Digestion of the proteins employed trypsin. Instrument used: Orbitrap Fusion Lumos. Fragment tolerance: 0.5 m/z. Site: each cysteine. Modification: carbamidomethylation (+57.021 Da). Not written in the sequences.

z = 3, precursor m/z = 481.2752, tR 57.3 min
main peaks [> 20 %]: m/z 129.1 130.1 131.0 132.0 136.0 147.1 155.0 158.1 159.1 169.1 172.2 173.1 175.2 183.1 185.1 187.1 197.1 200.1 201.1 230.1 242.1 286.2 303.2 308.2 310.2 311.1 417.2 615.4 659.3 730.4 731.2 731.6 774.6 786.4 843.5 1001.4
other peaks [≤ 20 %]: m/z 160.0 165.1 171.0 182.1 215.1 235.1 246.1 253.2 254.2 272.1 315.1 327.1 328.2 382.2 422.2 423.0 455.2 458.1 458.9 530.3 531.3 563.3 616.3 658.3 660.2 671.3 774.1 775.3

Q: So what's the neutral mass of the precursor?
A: The calculation (m/z − 1.00728) × 3 returns 1440.804 Da.

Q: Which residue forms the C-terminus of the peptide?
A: Arginine, R.

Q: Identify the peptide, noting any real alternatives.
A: QAQIGTIDAQIKR
Match confidence: very high, 99%
Other candidates: none found

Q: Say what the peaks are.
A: {"y6": 730.4, "y5": 615.4, "y1": 175.2, "b3-NH3": 311.1, "b2": 200.1, "y5++": 308.2, "y1-NH3": 158.1, "y6 13C": 731.2, "y2": 303.2, "b3-H2O": 310.2, "y7": 843.5, "b2-NH3": 183.1, "a2": 172.2, "y5 13C": 616.3, "b3": 328.2, "b2-H2O": 182.1, "y7++": 422.2}